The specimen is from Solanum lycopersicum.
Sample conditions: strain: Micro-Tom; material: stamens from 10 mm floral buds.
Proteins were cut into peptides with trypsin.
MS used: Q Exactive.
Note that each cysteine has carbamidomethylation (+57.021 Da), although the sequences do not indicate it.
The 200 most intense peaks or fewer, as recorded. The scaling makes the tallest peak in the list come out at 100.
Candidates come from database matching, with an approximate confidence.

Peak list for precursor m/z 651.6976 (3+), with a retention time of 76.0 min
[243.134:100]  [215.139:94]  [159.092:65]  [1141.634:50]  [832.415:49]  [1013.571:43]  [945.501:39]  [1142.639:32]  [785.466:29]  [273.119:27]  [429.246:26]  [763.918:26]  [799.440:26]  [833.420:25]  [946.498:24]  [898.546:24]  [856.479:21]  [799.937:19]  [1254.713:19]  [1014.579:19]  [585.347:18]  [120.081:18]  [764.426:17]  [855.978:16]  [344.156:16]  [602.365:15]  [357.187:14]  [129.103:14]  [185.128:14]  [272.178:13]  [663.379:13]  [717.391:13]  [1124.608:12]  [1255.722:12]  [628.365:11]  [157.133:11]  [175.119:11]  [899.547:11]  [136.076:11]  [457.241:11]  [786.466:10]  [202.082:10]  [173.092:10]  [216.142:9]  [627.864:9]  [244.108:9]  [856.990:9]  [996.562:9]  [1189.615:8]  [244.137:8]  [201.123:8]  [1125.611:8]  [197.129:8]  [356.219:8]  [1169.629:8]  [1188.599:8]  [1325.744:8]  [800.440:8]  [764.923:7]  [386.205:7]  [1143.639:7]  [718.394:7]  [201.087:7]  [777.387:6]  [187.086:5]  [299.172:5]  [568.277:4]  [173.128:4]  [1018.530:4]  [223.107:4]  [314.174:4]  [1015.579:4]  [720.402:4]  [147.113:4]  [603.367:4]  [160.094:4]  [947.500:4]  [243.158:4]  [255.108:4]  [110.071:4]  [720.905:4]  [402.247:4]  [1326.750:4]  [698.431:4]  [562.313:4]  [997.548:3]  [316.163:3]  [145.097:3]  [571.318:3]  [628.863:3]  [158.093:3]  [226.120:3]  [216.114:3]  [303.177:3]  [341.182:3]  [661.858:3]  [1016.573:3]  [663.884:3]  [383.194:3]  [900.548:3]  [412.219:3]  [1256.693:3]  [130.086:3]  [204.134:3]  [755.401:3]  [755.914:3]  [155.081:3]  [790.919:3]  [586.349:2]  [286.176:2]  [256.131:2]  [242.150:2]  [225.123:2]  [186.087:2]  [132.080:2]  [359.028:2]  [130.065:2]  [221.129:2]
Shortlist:
* LEIASNALQDLSLRPQGK | 0.99
Mods: none; Chemical formula: C84H145N25O28; Precursor error: +1.0 ppm; Explained intensity: 65%; Backbone bonds with an ion: 15 of 17; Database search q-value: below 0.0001; From protein: Prefoldin subunit 5 (LOC101244107, A0A3Q7ES75); Position in protein: 44-61; Measured neutral mass: 1952.071 Da
Ion assignments: 129.103 (y_1-H2O), 130.086 (y_1-NH3), 147.113 (y_1), 157.133 (IA-CO internal), 158.093 (NA-CO internal), 173.128 (LS-CO internal), 185.128 (IA internal), 186.087 (NA internal), 201.123 (LS internal), 202.082 (SN internal), 204.134 (y_2), 215.139 (a_2), 216.142 (a_2 13C), 225.123 (b_2-H2O), 226.120 (PQ internal), 242.150 (LQ internal), 243.134 (b_2), 244.137 (b_2 13C), 255.108 (ASN-H2O internal), 273.119 (ASN internal), 299.172 (NAL internal), 344.156 (ASNA internal), 356.219 (b_3), 386.205 (IASN internal), 412.219 (y_4-NH3), 429.246 (y_4), 562.313 (y_10-H2O++), 571.318 (y_10++), 585.347 (y_5), 586.349 (y_5 13C), 627.864 (y_11++), 628.365 (y_11++ 13C), 628.863 (y_11++ 13C2), 663.379 (y_12++), 663.884 (y_12++ 13C), 698.431 (y_6), 720.402 (y_13++), 720.905 (y_13++ 13C), 755.401 (y_14-NH3++), 763.918 (y_14++), 764.426 (y_14++ 13C), 764.923 (y_14++ 13C2), 785.466 (y_7), 786.466 (y_7 13C), 790.919 (y_15-NH3++), 799.440 (y_15++), 799.937 (y_15++ 13C), 800.440 (y_15++ 13C2), 855.978 (y_16++), 856.479 (y_16++ 13C), 898.546 (y_8), 899.547 (y_8 13C), 900.548 (y_8 13C2), 1013.571 (y_9), 1014.579 (y_9 13C), 1015.579 (y_9 13C2), 1124.608 (y_10-NH3), 1125.611 (y_10-NH3 13C), 1141.634 (y_10), 1142.639 (y_10 13C), 1143.639 (y_10 13C2), 1254.713 (y_11), 1255.722 (y_11 13C), 1325.744 (y_12), 1326.750 (y_12 13C)